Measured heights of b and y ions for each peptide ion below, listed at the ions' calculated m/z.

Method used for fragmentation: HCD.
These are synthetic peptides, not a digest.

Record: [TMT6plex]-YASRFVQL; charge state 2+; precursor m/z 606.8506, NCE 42
132.102   20 y1
260.160   20 y2
354.206   100 b4++
359.229   5 y3
393.234   63 b1
427.740   24 b5++
464.271   63 b2
477.274   27 b6++
541.303   22 b7++
551.303   46 b3
662.398   41 y5
749.430   12 y6
820.468   37 y7
854.472   5 b5
953.541   5 b6

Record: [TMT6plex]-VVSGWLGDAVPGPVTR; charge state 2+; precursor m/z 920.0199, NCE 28
175.119   11 y1
276.167   3 y2
329.239   63 b1
428.307   49 b2
515.339   18 b3
572.361   15 b4
626.362   76 y6
725.430   10 y7
758.440   26 b5
796.468   100 y8
871.524   27 b6
911.495   23 y9
928.545   8 b7
968.516   29 y10
1043.572   65 b8
1081.600   19 y11
1114.609   19 b9
1213.678   52 b10
1267.679   9 y12
1324.701   9 y13
1411.733   25 y14
1510.801   20 y15

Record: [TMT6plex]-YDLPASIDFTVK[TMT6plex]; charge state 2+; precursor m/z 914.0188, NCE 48
376.276   21 y1
393.234   19 b1
475.344   6 y2
508.260   100 b2
576.392   4 y3
621.345   11 b3
718.397   3 b4
723.460   3 y4
789.434   3 b5
838.487   1 y5
876.466   2 b6
1104.578   2 b8

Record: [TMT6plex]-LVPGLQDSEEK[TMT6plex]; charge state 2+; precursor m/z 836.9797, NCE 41
343.254   100 b1
376.276   18 y1
442.323   34 b2
505.318   13 y2
596.397   4 b4
634.361   4 y3
709.481   2 b5
721.393   20 y4
836.420   9 y5
952.567   2 b7
964.478   4 y6
1134.584   4 y8
1231.637   15 y9
1330.705   1 y10

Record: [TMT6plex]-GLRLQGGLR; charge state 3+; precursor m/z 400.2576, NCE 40
175.119   100 y1
201.627   2 y4++
278.692   18 b3++
287.192   62 b1
288.203   10 y2
335.234   4 b4++
345.224   11 y3
399.263   5 b5++
400.276   52 b2
402.246   58 y4
427.774   13 b6++
456.285   23 b7++
456.791   11 y8++
530.305   33 y5
643.389   38 y6
669.461   5 b4
911.562   4 b7

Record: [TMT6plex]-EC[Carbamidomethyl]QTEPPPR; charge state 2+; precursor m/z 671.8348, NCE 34
175.119   5 y1
272.172   3 y2
359.213   7 b1
369.224   4 y3
466.277   100 y4
519.243   3 b2
647.302   3 b3
748.350   6 b4
877.392   62 b5
974.445   2 b6
984.457   5 y8

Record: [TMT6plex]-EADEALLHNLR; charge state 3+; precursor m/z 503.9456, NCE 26
175.119   9 y1
270.156   47 y4++
288.203   5 y2
326.698   34 y5++
359.213   2 b1
383.240   17 y6++
402.246   33 y3
418.759   18 y7++
483.280   11 y8++
539.305   100 y4
545.277   34 b3
554.795   7 b8++
611.817   6 b9++
652.389   58 y5
668.359   4 b10++
674.319   48 b4
745.357   95 b5
765.473   16 y6
836.510   4 y7
858.441   62 b6
971.525   17 b7

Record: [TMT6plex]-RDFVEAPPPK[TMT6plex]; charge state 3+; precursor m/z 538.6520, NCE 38
193.639   1 b1++
237.168   9 y2++
251.153   20 b2++
285.694   64 y3++
324.687   10 b3++
334.221   44 y4++
374.221   10 b4++
376.276   50 y1
386.271   3 b1
438.742   85 b5++
473.328   100 y2
474.261   57 b6++
501.298   6 b2
522.787   63 b7++
570.381   76 y3
571.314   4 b8++
648.367   3 b3
667.434   28 y4
738.471   4 y5
747.435   5 b4
876.478   33 b5
947.515   26 b6

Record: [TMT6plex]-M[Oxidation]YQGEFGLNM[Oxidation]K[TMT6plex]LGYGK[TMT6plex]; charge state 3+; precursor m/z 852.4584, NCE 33
376.276   25 y1
377.206   44 b1
433.297   49 y2
540.269   15 b2
562.366   32 y6++
596.361   24 y3
635.883   13 y7++
653.382   100 y4
668.328   17 b3
692.905   22 y8++
725.349   7 b4
749.447   13 y9++
766.466   50 y5
777.958   18 y10++
851.492   30 y11++
854.392   17 b5
895.455   11 b11++
916.013   4 y12++
944.524   22 y13++
951.997   8 b12++
980.507   4 b13++
1001.460   7 b6
1008.553   11 y14++
1090.085   27 y15++
1123.724   5 y6

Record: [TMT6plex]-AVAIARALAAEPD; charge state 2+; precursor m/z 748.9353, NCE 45
134.045   11 y1
231.098   100 y2
301.207   89 b1
400.276   44 b2
406.271   25 b6++
441.790   7 b7++
471.313   71 b3
498.332   11 b8++
533.850   16 b9++
569.369   8 b10++
584.397   71 b4
633.890   10 b11++
655.434   26 b5
682.417   5 b12++
811.535   6 b6
1097.595   9 y11
1196.663   7 y12

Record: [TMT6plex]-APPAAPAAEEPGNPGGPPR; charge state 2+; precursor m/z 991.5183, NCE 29
301.207   31 b1
369.224   2 y3
398.260   5 b2
566.350   5 b4
580.320   5 y6
637.387   14 b5
673.328   3 y14++
792.892   3 y17++
841.418   100 y18++
848.437   17 y9
977.480   5 y10
1005.557   3 b9
1106.522   3 y11
1134.599   6 b10
1177.560   3 y12
1248.597   2 y13
1345.650   32 y14
1402.716   3 b13
1416.687   6 y15
1487.724   4 y16
1584.776   8 y17
1613.812   1 b16
1681.829   29 y18

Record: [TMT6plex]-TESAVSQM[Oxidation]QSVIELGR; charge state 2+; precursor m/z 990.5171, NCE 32
175.119   20 y1
232.140   20 y2
331.218   40 b1
345.224   60 y3
460.260   60 b2
474.267   20 y4
547.292   40 b3
587.351   20 y5
618.330   80 b4
717.398   100 b5
804.430   40 b6
901.510   20 y8
932.489   40 b7
1263.636   20 y11

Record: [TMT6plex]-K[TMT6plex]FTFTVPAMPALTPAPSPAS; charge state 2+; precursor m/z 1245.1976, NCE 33
177.087   1 y2
274.140   100 y3
361.172   12 y4
458.225   94 y5
529.262   10 y6
587.428   12 b1
626.314   78 y7
734.497   7 b2
789.960   3 b10++
825.478   26 b11++
835.544   8 b3
840.446   2 y9
882.020   10 b12++
932.544   6 b13++
982.613   13 b4
1008.536   9 y11
1083.660   35 b5
1182.729   88 b6
1279.781   2 b7
1350.819   20 b8
1481.859   35 b9
1649.949   4 b11
1763.033   3 b12
1864.081   3 b13

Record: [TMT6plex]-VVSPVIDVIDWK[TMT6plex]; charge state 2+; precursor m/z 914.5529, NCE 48
329.239   100 b1
376.276   25 y1
428.307   43 b2
515.339   30 b3
562.355   37 y2
612.392   2 b4
677.382   6 y3
711.460   9 b5
790.466   3 y4
824.544   2 b6
889.534   2 y5
939.571   9 b7